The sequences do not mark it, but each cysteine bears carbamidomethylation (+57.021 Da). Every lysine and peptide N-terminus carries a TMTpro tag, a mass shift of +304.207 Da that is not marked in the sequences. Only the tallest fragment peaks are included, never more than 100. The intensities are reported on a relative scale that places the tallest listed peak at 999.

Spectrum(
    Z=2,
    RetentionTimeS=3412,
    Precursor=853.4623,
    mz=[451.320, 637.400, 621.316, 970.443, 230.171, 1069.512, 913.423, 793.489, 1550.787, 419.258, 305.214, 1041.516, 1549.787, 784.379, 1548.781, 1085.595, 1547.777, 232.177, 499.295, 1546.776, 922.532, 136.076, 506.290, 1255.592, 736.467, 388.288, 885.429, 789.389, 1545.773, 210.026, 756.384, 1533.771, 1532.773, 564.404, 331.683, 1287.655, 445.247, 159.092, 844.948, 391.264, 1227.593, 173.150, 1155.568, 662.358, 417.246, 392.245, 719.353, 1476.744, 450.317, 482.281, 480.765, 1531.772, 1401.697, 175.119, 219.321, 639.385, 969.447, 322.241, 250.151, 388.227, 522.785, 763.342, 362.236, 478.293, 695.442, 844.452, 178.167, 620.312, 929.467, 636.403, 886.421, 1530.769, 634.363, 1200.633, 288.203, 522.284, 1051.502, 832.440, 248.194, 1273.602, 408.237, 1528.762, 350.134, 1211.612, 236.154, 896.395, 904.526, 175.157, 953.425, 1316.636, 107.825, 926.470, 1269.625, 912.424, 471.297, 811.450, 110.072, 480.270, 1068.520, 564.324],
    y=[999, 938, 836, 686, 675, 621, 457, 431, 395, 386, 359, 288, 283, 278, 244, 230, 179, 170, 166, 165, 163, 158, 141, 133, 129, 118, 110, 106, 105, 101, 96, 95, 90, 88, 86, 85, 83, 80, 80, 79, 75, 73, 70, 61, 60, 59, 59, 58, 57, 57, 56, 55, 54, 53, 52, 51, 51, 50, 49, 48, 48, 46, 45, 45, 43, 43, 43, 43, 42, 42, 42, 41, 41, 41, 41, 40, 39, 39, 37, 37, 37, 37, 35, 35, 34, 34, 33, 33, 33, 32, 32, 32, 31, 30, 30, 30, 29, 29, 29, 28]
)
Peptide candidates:
#1 NSDYEGVWK (90%)
Modifications: only the fixed ones
Molecular formula: C65[13C]14H118N14[15N]4O23
Monoisotopic mass: 1704.8968 Da
Precursor mass error: +7.7 ppm
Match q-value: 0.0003
Observed mass: 1704.910 Da
Order not fixed by the main ion series: none
Identified fragments: Y immonium 136.076 | W immonium 159.092 | tag ion 305.214 | int(YEG) 350.134 | a1 391.264 | b1 419.258 | y1 451.320 | a2 478.293 | b2 506.290 | b3 621.316 | y2 637.400 | y3 736.467 | a4 756.384 | b4 784.379 | y4 793.489 | p-H2O++ 844.452 | p-NH3++ 844.948 | a5 885.429 | b5-NH3 896.395 | y5-H2O 904.526 | b5 913.423 | y5 922.532 | b6-NH3 953.425 | b6 970.443 | a7 1041.516 | b7-H2O 1051.502 | b7 1069.512 | y6 1085.595 | y7 1200.633 | a8 1227.593 | b8 1255.592 | y8 1287.655

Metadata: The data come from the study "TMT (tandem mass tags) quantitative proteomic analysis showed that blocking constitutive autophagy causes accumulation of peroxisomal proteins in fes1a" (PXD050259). Sample organism: Arabidopsis thaliana. Digest: trypsin. Mass spectrometer: Q Exactive HF. Fragmentation method: HCD.